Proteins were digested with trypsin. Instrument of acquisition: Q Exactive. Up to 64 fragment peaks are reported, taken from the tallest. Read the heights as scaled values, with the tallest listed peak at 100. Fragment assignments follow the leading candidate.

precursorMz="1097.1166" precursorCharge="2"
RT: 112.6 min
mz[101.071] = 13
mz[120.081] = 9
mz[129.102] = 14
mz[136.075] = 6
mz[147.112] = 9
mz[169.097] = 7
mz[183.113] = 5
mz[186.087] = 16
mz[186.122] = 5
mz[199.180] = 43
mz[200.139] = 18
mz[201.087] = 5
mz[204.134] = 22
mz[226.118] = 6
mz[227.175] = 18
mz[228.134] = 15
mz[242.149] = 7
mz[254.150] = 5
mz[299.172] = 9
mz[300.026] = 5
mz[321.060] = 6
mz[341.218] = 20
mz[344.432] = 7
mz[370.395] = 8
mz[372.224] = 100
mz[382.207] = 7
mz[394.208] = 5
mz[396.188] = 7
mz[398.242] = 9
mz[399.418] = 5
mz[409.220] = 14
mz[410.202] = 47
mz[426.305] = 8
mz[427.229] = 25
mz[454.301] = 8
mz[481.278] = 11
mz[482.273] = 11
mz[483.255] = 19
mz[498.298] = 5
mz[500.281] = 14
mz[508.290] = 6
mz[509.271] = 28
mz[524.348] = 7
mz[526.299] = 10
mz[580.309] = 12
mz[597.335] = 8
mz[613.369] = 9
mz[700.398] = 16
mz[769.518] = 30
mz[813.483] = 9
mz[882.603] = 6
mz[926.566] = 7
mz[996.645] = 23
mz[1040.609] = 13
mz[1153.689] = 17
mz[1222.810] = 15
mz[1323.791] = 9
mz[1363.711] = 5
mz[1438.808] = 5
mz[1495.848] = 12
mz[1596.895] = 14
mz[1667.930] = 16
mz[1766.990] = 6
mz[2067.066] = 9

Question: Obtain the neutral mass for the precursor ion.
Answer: Taking the proton mass 1.00728 off the m/z and then multiplying by 2 gives 2192.219 Da.

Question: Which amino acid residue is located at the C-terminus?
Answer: Lysine, K.

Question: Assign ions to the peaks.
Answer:
ion	m/z
y_1	147.11
y_2	204.13
y_4	372.22
y_5	500.28
y_6	613.37
y_7	700.40
y_8	813.48
y_9	926.57
y_10	1040.61
y_11	1153.69
y_13	1323.79
y_15	1495.85
y_16	1596.90
y_17	1667.93
y_18	1766.99
b_2	186.09
b_3	299.17
b_4	427.23
b_5	526.30
b_6	597.34
y_1-18	129.10
y_2-18	186.12
y_5-17	483.26
b_4-18	409.22
b_4-17	410.20
b_5-18	508.29
b_5-17	509.27
b_6-17	580.31
b_14-17	1363.71
a_1	101.07
int PA	169.10
int IL-28	199.18
int QV-28	200.14
int QP	226.12
int IL	227.18
int QV	228.13
int IQ	242.15
int IQV	341.22
int GIQV	398.24
int ILNL	454.30

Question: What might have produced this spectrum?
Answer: QGIQVATGDGILNLLSLQPAGK - 99%

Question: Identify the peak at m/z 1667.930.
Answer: The peak at m/z 1667.930 is assigned to y_17, which represents the last 17 residues (ATGDGILNLLSLQPAGK), charge 1+.

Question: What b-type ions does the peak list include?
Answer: b2, b3, b4, b5 and b6.

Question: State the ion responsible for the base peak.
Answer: The peak at m/z 372.224 is y_4: the last 4 residues (PAGK), charge 1+.

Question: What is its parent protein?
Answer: Methionyl-tRNA formyltransferase (fmt, Q8X8F1, Escherichia coli), residues 271 to 292.